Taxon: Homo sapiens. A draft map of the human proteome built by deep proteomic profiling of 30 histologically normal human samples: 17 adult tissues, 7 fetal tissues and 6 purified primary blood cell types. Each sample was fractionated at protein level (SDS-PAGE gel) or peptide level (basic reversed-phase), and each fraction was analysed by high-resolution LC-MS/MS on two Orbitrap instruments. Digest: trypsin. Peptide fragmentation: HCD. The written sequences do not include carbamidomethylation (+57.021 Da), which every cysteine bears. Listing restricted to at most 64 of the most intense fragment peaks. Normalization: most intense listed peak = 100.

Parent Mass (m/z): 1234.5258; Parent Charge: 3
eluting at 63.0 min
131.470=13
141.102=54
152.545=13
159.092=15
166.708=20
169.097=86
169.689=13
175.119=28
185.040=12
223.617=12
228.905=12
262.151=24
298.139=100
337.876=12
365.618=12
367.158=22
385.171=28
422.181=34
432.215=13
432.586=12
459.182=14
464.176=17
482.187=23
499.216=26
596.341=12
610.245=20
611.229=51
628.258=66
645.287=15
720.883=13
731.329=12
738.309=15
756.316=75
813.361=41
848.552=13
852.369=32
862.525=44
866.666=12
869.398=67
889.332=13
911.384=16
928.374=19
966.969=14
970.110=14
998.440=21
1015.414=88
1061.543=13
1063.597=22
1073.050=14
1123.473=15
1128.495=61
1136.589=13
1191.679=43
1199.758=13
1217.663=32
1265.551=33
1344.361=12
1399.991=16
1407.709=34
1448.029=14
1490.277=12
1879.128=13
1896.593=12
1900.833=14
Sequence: PAESNEQIEETDVYQDLCWEHLSDEYVCSR
Est. probability: 99%
PTMs: only the fixed ones
Formula: C156H229N41O60S2
Precursor mass error: -0.4 ppm
Bond coverage: 16 of 29
Protein: Latent-transforming growth factor beta-binding protein 1 (LTBP1, Q14766)
Residues: 1509-1538
Taxon: Homo sapiens
Residues the ladder does not order: P1-A2, E10-E20, E25-V27
Ion assignments:
131.470=13 [?]
141.102=54 [a2]
152.545=13 [?]
159.092=15 [imm W]
166.708=20 [?]
169.097=86 [b2]
169.689=13 [?]
175.119=28 [y1]
185.040=12 [?]
223.617=12 [?]
228.905=12 [?]
262.151=24 [y2]
298.139=100 [b3]
337.876=12 [?]
365.618=12 [?]
367.158=22 [b4-H2O]
385.171=28 [b4]
422.181=34 [y3]
432.215=13 [?]
432.586=12 [?]
459.182=14 [int(SNEQ)]
464.176=17 [?]
482.187=23 [b5-NH3]
499.216=26 [b5]
596.341=12 [?]
610.245=20 [b6-H2O]
611.229=51 [b6-NH3]
628.258=66 [b6]
645.287=15 [?]
720.883=13 [?]
731.329=12 [?]
738.309=15 [b7-H2O]
756.316=75 [b7]
813.361=41 [y6]
848.552=13 [?]
852.369=32 [b8-NH3]
862.525=44 [?]
866.666=12 [?]
869.398=67 [b8]
889.332=13 [?]
911.384=16 [?]
928.374=19 [y7]
966.969=14 [?]
970.110=14 [?]
998.440=21 [b9]
1015.414=88 [y8]
1061.543=13 [?]
1063.597=22 [?]
1073.050=14 [?]
1123.473=15 [?]
1128.495=61 [y9]
1136.589=13 [?]
1191.679=43 [?]
1199.758=13 [?]
1217.663=32 [?]
1265.551=33 [y10]
1344.361=12 [?]
1399.991=16 [?]
1407.709=34 [?]
1448.029=14 [?]
1490.277=12 [?]
1879.128=13 [?]
1896.593=12 [?]
1900.833=14 [?]